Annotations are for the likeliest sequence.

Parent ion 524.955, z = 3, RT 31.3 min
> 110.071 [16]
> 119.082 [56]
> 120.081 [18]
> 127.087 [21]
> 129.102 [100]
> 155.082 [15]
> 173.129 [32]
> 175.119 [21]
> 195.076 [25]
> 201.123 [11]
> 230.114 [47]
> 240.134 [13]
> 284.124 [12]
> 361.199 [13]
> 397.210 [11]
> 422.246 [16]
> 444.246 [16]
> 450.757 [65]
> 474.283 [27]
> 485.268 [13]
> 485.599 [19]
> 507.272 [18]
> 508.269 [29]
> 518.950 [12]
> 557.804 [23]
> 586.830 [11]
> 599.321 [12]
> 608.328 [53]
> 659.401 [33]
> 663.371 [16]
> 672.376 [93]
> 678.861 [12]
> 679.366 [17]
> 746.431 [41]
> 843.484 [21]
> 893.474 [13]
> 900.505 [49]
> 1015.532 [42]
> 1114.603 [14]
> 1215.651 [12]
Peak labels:
175.12: y1 +R
361.20: y2 +W
474.28: y3 +L
659.40: y5 +GK
746.43: y6 +S
843.48: y7 +P
422.25: y7 2+
900.51: y8 +G
450.76: y8 2+
1015.53: y9 +D
508.27: y9 2+
1114.60: y10 +V
557.80: y10 2+
1215.65: y11 +T
608.33: y11 2+
672.38: y12 2+ +K
230.11: b2 +TQ
599.32: y11-H2O 2+
663.37: y12-H2O 2+
518.95: precursor-H2O 3+
127.09: internal-GP-CO
155.08: internal-GP
173.13: internal-TV-CO
201.12: internal-TV
444.25: internal-KTVD
Interpretation: TQKTVDGPSGKLWR
Confidence: 99%
Also possible: none close
Modifications: none; Elemental formula: C69H113N21O21; Monoisotopic mass: 1571.8420 Da; Explained intensity: 68%; Backbone bonds with an ion: 11 of 13; Protein: Glyceraldehyde-3-phosphate dehydrogenase (GAPDH, P04406); Neutral mass: 1571.843 Da; Order not fixed by the main ion series: T1-Q2, G10-K11

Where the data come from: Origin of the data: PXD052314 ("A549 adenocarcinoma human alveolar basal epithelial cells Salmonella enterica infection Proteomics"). The study's record names Escherichia coli and Homo sapiens. Sample conditions: strain: A549; material: cells. Take into account that no protease digestion was applied to these peptides. Setup: Orbitrap Exploris 480, HCD.